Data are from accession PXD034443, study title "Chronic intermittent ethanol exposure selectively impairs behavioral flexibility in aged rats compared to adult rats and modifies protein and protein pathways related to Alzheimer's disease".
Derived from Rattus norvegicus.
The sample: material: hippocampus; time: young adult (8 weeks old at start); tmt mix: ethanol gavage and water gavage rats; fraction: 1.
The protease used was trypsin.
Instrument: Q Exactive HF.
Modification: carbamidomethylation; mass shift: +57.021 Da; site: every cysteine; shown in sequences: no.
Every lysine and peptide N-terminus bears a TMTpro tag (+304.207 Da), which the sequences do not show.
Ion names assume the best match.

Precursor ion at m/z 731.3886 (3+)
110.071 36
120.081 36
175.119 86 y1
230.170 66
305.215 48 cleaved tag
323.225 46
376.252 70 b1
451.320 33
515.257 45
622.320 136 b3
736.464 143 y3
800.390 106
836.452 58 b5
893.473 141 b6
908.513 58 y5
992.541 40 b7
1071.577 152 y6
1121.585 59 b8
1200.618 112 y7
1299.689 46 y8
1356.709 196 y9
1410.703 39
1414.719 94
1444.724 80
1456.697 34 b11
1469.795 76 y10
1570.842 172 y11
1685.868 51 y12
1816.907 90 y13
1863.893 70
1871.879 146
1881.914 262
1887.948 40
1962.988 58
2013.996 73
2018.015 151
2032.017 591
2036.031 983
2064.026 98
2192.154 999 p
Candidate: AMDTLGVEYGDKER
Match confidence: 99%
Chemical formula: C82[13C]14H156N20[15N]4O31S
Theoretical neutral mass: 2191.1440 Da
Precursor error: -0.0 ppm
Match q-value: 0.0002
Species: Rattus norvegicus
Order not fixed by the main ion series: G10-D11, K12-E13